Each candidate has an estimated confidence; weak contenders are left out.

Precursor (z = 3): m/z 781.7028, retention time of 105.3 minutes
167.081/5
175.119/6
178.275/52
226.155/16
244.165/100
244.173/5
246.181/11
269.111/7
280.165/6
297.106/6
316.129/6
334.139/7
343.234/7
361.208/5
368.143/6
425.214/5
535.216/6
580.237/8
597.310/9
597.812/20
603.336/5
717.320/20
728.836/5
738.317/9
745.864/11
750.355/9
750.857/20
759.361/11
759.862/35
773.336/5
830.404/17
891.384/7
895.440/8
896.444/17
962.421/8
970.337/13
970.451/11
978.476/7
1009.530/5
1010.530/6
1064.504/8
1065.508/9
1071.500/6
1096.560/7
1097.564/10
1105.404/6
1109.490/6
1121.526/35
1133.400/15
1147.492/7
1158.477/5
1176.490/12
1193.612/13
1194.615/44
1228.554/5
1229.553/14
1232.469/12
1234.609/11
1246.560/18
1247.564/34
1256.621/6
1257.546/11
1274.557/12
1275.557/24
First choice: NYQEAK[Acetyl]DAFLGSFLYEYSR (strong, 85%); else something unlisted (very weak, 15%)
Modifications: acetylation on K6
Precursor error: +0.4 ppm
Explained intensity: 16%
Backbone bonds with an ion: 10 of 18
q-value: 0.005
Protein match: Albumin (ALB, P02769)
Protein's organism: Bos taurus
Precursor neutral mass: 2342.087 Da
Matched peaks:
167.081/5 (unknown)
175.119/6 (y1)
178.275/52 (unknown)
226.155/16 (unknown)
244.165/100 (unknown)
244.173/5 (unknown)
246.181/11 (unknown)
269.111/7 (unknown)
280.165/6 (unknown)
297.106/6 (unknown)
316.129/6 (unknown)
334.139/7 (unknown)
343.234/7 (unknown)
361.208/5 (unknown)
368.143/6 (unknown)
425.214/5 (y3)
535.216/6 (b4)
580.237/8 (unknown)
597.310/9 (unknown)
597.812/20 (unknown)
603.336/5 (unknown)
717.320/20 (y5)
728.836/5 (unknown)
738.317/9 (unknown)
745.864/11 (unknown)
750.355/9 (unknown)
750.857/20 (unknown)
759.361/11 (unknown)
759.862/35 (unknown)
773.336/5 (unknown)
830.404/17 (y6)
891.384/7 (b7)
895.440/8 (unknown)
896.444/17 (unknown)
962.421/8 (b8)
970.337/13 (unknown)
970.451/11 (unknown)
978.476/7 (unknown)
1009.530/5 (unknown)
1010.530/6 (unknown)
1064.504/8 (y8)
1065.508/9 (y8 isotope)
1071.500/6 (unknown)
1096.560/7 (unknown)
1097.564/10 (unknown)
1105.404/6 (unknown)
1109.490/6 (b9)
1121.526/35 (y9)
1133.400/15 (unknown)
1147.492/7 (unknown)
1158.477/5 (unknown)
1176.490/12 (unknown)
1193.612/13 (unknown)
1194.615/44 (unknown)
1228.554/5 (unknown)
1229.553/14 (unknown)
1232.469/12 (unknown)
1234.609/11 (y10)
1246.560/18 (unknown)
1247.564/34 (unknown)
1256.621/6 (unknown)
1257.546/11 (unknown)
1274.557/12 (unknown)
1275.557/24 (unknown)

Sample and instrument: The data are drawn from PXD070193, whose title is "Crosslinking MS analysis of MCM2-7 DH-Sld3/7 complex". Sample: Saccharomyces cerevisiae. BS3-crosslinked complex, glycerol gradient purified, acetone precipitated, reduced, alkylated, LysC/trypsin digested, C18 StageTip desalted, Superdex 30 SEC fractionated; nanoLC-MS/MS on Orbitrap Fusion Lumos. Conditions of this sample: run type: fraction series; material: purified MCM2-7 double hexamer-Sld3/Sld7 protein complex; treatment: BS3 crosslinking; dose: 5 mM BS3; extract: tryptic peptides, size exclusion enriched crosslinked peptides; fraction: SEC fraction 10. Protease used: trypsin. Measured on Orbitrap Fusion Lumos.